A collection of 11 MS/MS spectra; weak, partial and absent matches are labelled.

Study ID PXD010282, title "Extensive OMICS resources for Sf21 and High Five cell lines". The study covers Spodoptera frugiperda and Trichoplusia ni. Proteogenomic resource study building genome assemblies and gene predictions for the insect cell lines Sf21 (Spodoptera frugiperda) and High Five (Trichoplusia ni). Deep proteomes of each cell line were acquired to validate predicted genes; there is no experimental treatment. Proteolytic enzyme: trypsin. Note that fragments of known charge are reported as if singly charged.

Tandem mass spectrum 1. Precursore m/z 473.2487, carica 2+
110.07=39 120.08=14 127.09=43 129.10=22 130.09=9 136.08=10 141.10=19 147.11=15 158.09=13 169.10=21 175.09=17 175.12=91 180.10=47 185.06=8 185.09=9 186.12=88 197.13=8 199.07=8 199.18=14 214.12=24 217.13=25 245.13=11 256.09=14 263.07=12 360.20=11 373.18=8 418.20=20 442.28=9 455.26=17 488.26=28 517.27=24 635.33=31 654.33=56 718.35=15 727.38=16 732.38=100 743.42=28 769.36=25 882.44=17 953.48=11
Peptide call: NVPFQANR [0.90]
Precursor error: +0.0 ppm
Fragment matches: 175.12: y1, 360.20: y3, 488.26: y4, 635.33: y5, 732.38: y6, 214.12: b2, 158.09: y1-17, 186.12: a2, 197.13: int. VP, 217.13: int. PF-28, 245.13: int. PF, 120.08: immonium F

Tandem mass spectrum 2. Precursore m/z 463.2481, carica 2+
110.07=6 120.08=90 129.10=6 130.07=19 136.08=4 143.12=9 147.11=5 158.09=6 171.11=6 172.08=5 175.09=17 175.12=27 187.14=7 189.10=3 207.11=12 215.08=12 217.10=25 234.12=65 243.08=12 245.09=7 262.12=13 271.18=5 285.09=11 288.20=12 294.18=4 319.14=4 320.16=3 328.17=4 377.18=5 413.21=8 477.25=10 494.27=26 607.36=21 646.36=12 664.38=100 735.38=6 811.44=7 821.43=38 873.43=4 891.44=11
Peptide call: no peptide assigned

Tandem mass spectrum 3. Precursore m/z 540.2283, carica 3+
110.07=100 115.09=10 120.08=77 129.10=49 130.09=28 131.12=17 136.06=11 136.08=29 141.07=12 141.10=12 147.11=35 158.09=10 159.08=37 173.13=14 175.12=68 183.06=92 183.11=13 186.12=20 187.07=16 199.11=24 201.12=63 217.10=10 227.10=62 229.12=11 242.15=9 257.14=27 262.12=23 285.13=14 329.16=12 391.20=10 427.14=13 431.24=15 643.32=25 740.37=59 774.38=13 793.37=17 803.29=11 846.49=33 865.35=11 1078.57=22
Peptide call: unassigned

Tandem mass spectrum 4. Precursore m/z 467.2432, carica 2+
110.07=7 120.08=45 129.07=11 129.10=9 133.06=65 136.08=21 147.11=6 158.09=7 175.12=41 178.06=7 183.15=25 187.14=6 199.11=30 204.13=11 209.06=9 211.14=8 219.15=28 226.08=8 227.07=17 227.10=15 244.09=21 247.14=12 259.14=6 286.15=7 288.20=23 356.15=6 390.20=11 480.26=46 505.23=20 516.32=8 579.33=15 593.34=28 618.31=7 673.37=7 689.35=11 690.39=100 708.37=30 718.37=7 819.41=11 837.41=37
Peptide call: DQPLGFTR [0.90]
Precursor error: +0.3 ppm
Fragment matches: 175.12: y1, 480.26: y4, 593.34: y5, 690.39: y6, 244.09: b2, 158.09: y1-17, 259.14: y2-17, 673.37: y6-17, 226.08: b2-18, 227.07: b2-17, 183.15: int. PL-28, 211.14: int. PL, 120.08: immonium F

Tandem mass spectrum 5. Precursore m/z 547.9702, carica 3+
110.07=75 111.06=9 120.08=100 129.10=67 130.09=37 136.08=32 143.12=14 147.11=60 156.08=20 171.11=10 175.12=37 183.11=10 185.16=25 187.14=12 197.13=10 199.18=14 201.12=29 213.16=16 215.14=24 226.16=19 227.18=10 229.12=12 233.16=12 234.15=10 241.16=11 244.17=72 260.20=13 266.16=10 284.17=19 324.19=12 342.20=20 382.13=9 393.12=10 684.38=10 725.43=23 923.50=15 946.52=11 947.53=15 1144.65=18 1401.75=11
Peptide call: not identified

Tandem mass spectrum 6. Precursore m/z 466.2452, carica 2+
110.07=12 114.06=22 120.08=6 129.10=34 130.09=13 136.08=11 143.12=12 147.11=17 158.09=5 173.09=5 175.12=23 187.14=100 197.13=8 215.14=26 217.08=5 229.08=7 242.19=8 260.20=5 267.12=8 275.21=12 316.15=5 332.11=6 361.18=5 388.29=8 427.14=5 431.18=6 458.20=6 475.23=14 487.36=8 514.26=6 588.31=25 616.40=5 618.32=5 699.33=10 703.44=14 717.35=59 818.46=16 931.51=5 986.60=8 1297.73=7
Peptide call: TLEINGER [0.95]
Precursor error: -1.3 ppm
Fragment matches: 175.12: y1, 361.18: y3, 475.23: y4, 588.31: y5, 717.35: y6, 215.14: b2, 158.09: y1-17, 458.20: y4-17, 197.13: b2-18, 187.14: a2

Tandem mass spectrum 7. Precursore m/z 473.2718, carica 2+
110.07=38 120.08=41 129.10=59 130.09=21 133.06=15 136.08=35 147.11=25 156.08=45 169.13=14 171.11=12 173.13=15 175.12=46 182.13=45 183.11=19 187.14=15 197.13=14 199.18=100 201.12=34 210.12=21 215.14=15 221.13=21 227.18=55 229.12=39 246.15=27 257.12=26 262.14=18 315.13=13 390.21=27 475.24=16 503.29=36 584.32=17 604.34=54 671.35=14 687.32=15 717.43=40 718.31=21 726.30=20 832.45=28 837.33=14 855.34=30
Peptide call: LDLTISQR [0.85]; alternatively IDITREAK [0.05]; alternatively LDITIQSR [0.05]
Precursor error: -0.1 ppm
Fragment matches (top candidate): 175.12: y1, 390.21: y3, 503.29: y4, 604.34: y5, 717.43: y6, 832.45: y7, 229.12: b2, 201.12: a2

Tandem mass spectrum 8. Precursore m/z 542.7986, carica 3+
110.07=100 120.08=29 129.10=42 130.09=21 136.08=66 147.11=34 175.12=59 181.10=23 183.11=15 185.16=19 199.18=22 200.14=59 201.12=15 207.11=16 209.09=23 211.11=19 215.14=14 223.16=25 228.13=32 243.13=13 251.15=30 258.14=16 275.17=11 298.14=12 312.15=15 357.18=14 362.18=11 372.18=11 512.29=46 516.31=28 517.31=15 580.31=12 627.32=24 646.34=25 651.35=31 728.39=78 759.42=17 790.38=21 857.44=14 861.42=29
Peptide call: unknown

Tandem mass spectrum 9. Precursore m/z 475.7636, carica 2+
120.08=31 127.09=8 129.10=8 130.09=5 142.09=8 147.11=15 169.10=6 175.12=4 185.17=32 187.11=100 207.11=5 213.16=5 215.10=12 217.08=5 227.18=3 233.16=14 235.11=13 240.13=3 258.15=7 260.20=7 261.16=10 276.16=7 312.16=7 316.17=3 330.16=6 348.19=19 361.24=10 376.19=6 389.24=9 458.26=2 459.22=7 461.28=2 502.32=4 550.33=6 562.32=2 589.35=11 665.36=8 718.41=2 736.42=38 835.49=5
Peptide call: DVFIDTLK [0.95]
Precursor error: +0.6 ppm
Fragment matches: 147.11: y1, 260.20: y2, 361.24: y3, 589.35: y5, 736.42: y6, 835.49: y7, 215.10: b2, 129.10: y1-18, 130.09: y1-17, 458.26: y4-18, 718.41: y6-18, 187.11: a2, 217.08: int. DT, 233.16: int. FI-28, 261.16: int. FI, 312.16: int. IDT-18, 330.16: int. IDT, 376.19: int. FID, 120.08: immonium F

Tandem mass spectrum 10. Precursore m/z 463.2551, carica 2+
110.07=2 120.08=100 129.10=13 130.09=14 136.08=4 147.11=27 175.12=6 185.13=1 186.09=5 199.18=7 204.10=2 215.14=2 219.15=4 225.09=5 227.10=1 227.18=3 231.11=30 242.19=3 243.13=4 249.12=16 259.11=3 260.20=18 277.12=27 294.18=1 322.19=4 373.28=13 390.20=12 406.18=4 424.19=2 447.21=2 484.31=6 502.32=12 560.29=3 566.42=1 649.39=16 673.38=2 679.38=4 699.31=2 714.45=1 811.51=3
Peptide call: EFFLEIK [0.40]
Fragment matches: 147.11: y1, 260.20: y2, 502.32: y4, 649.39: y5, 277.12: b2, 424.19: b3, 129.10: y1-18, 130.09: y1-17, 242.19: y2-18, 484.31: y4-18, 259.11: b2-18, 406.18: b3-18, 249.12: a2, 215.14: int. LE-28, 243.13: int. LE, 390.20: int. FLE, 120.08: immonium F

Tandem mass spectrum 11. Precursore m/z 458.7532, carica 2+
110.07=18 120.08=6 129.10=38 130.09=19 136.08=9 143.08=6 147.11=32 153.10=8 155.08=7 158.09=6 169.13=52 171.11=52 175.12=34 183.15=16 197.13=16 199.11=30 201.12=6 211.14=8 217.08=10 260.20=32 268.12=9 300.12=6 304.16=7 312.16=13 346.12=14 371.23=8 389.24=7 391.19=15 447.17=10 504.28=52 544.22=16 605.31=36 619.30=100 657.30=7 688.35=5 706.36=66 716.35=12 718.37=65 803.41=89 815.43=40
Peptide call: LPTSEELK [0.95]
Precursor error: +0.6 ppm
Fragment matches: 147.11: y1, 260.20: y2, 389.24: y3, 605.31: y5, 706.36: y6, 803.41: y7, 211.14: b2, 657.30: b6, 129.10: y1-18, 130.09: y1-17, 371.23: y3-18, 688.35: y6-18, 183.15: a2, 346.12: int. SEE, 447.17: int. TSEE, 544.22: int. PTSEE